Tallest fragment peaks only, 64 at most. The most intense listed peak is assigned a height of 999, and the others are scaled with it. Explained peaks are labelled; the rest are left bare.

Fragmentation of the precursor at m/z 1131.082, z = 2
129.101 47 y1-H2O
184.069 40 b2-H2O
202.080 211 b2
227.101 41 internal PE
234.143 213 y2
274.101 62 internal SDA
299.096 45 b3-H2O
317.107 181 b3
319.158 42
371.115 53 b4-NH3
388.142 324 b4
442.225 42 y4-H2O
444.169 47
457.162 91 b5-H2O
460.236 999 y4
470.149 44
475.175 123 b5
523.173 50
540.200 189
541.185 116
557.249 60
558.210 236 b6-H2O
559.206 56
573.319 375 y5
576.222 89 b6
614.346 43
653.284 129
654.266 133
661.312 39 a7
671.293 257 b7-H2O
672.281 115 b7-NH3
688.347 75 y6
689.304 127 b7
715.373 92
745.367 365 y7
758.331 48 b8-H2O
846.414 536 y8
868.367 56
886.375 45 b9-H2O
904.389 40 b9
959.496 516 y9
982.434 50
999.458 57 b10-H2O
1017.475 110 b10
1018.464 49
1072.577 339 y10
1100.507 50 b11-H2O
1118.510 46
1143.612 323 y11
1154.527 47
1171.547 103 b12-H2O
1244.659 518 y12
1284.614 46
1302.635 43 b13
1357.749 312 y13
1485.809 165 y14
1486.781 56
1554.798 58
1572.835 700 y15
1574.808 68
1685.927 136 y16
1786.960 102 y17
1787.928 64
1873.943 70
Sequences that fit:
  NSDASTISQLTALLTGDLPESK (confidence 99%)
Molecular formula: C95H161N25O38
Theoretical neutral mass: 2260.1434 Da
Intensity explained: 84%
Bonds covered: 18 of 21
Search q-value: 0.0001
Order taken from the database: N1-S2, P19-E20, S21-K22

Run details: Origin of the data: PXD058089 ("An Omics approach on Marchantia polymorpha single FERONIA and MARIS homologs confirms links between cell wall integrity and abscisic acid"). Taxon: Marchantia polymorpha. Sample conditions: run type: fraction series; material: thallus with rhizoids; pooled conditions: Tak-1, Tak-2, Mpfer-1, Mpmri-1; extract: strong cation exchange fractionation; fraction: SCX fraction 6. Protease: trypsin. Note that the data were acquired on Q Exactive Plus with HCD fragmentation.